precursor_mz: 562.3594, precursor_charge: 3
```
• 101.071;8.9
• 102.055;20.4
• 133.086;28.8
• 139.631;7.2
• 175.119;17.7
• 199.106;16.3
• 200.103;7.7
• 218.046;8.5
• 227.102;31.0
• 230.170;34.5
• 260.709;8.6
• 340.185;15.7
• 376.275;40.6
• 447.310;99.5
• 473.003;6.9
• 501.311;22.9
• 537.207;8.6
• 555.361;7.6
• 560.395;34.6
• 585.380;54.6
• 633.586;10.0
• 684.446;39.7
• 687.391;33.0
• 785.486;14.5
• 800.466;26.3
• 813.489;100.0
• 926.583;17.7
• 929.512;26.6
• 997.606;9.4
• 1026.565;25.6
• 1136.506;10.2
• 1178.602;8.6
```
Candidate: (tmt)-LLEVELAQLAK(tmt) (99%)
Chemical formula: C72[13C]8H139N15[15N]2O21; Calculated monoisotopic mass: 1684.0541 Da; Error: +1.4 ppm; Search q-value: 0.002; Observed mass: 1684.056 Da; Residues whose order the peaks leave open: L1-E3, L6-A7
Fragment assignments:
Q immonium 101.071
E immonium 102.055
int AQ 200.103
tag ion 230.170
y1+ 376.275
y2+ 447.310
y7++ 501.311
y3+ 560.395
b3+ 585.380
b4+ 684.446
b5+ 813.489
b7+ 997.606

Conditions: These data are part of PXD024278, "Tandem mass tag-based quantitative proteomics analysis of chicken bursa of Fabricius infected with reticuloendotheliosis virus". The sample derives from Gallus gallus. Conditions of this sample: strain: specific-pathogen-free chicken; material: bursa of Fabricius; fraction: 5. Digestion protease: trypsin. For these measurements the instrument was Q Exactive Plus and fragmentation was done by HCD.